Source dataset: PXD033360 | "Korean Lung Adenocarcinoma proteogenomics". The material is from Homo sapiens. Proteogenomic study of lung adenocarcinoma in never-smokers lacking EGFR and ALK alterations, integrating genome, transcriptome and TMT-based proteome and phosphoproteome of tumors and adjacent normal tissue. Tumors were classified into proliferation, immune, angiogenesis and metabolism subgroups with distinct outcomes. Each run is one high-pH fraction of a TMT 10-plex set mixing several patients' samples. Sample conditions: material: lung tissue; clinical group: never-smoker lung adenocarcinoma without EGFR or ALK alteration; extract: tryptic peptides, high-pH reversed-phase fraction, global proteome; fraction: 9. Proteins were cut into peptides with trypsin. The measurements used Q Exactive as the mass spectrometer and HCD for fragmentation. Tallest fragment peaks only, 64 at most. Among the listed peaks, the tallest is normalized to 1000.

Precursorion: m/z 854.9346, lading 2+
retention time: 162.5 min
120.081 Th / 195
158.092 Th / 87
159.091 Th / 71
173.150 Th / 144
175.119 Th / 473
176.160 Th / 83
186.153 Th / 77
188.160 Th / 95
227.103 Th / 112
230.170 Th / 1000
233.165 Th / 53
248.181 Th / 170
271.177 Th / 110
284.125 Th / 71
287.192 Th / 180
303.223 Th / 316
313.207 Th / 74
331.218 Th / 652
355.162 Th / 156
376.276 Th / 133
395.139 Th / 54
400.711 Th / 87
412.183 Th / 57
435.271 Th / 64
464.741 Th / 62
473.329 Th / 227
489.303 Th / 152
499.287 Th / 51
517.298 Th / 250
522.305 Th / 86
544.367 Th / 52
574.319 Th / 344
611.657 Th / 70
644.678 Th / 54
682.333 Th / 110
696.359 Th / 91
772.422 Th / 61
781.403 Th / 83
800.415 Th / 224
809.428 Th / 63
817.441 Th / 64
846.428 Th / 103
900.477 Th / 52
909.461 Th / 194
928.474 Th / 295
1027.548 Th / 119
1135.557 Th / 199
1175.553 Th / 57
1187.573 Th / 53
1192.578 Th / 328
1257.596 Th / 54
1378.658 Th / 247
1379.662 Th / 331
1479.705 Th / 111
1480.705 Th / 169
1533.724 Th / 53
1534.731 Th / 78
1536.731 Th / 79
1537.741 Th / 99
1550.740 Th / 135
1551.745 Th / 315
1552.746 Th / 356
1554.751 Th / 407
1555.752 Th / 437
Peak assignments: [(230.170, "whole tag"), (331.218, "b1"), (175.119, "y1"), (574.319, "b3"), (1379.662, "y11 isotope"), (1192.578, "y10"), (303.223, "a1"), (928.474, "b6"), (517.298, "b2"), (1378.658, "y11"), (800.415, "b5"), (1135.557, "y9"), (120.081, "imm. F"), (909.461, "y7"), (355.162, "internal-PEQ"), (489.303, "a2"), (1027.548, "b7"), (227.103, "internal-PE"), (682.333, "y5"), (271.177, "y2-NH3"), (846.428, "parent-NH3++"), (158.092, "y1-NH3"), (522.305, "y4"), (781.403, "y6"), (159.091, "imm. W"), (284.125, "internal-GPE"), (435.271, "y3"), (772.422, "a5"), (1175.553, "y10-NH3"), (412.183, "internal-GPEQ"), (395.139, "internal-C[Carbamidomethyl]SF"), (1187.573, "b8"), (900.477, "a6"), (499.287, "b2-H2O")]
Interpretation: [TMT6plex]-TWGPEQVC[Carbamidomethyl]SFLR
Confidence in the match: 99%
Also possible: none found
Modifications: a TMT 6/10/11-plex tag on the N-terminus and carbamidomethylation on C8; Calculated monoisotopic mass: 1707.8606 Da; Explained intensity: 62%; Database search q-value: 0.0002; Source protein: Deoxynucleoside triphosphate triphosphohydrolase SAMHD1 (SAMHD1, Q9Y3Z3); Measured neutral mass: 1707.855 Da; Order not fixed by the main ion series: P4-E5, F10-L11